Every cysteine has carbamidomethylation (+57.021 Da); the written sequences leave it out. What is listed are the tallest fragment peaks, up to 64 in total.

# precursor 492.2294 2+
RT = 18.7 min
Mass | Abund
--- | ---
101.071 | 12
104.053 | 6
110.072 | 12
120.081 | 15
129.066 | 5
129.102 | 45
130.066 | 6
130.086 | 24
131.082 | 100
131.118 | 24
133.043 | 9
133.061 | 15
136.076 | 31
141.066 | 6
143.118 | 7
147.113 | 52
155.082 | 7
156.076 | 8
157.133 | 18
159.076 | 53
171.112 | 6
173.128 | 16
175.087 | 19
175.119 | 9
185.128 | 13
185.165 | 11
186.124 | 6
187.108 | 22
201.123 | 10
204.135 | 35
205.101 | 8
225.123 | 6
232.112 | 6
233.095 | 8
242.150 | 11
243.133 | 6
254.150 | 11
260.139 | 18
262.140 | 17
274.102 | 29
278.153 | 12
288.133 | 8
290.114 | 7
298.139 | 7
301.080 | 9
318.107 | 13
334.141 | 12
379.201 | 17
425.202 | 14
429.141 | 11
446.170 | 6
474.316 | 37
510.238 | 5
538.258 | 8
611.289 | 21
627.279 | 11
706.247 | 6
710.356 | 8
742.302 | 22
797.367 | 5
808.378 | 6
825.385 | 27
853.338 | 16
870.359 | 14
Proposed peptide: SADVTMTMK (near certain)
Molecular formula: C39H70N10O15S2
Monoisotopic mass: 982.4464 Da
Precursor error: -2.1 ppm
Matched intensity: 41%
Bond coverage: 7 of 8
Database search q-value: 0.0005
Measured neutral mass: 982.444 Da
Ion assignments:
- 104.053: Imm-M
- 129.102: y_1-H2O
- 130.086: y_1-NH3
- 131.082: a_2
- 141.066: b_2-H2O
- 147.113: y_1
- 159.076: b_2
- 274.102: b_3
- 278.153: y_2
- 334.141: int TMT
- 379.201: y_3
- 510.238: y_4
- 611.289: y_5
- 710.356: y_6
- 825.385: y_7

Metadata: Proteins were proteolysed with trypsin. The instrument was Q Exactive HF, and the fragmentation method was HCD.